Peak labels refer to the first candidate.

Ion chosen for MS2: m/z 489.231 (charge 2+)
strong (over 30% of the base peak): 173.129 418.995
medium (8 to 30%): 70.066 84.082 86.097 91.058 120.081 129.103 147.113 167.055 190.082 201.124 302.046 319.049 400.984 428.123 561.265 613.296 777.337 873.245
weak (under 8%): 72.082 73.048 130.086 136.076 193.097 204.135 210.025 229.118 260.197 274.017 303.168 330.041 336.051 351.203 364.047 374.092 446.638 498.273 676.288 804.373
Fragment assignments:
- y5, 561.265
- y6 +D, 676.288
- y7 +T, 777.337
- b2 +SL, 201.124
- a2, 173.129
- L/I immonium, 86.097
Leading candidate: SLTDAEEGR - 90%
Mods: none | Chemical formula: C38H64N12O18 | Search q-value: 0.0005

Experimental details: Taxon: Flavobacterium johnsoniae. Recorded for this sample: strain: CJ1827 (streptomycin-resistant derivative of ATCC 17061); material: cell lysate; medium: Casitone Yeast Extract (CYE); extract: anti-GFP co-immunoprecipitation after DSSO cross-linking. For digestion, trypsin was used. Instrument: Q Exactive Plus. The peak lists were processed by MaxQuant, which moves fragments of known charge to their 1+ m/z.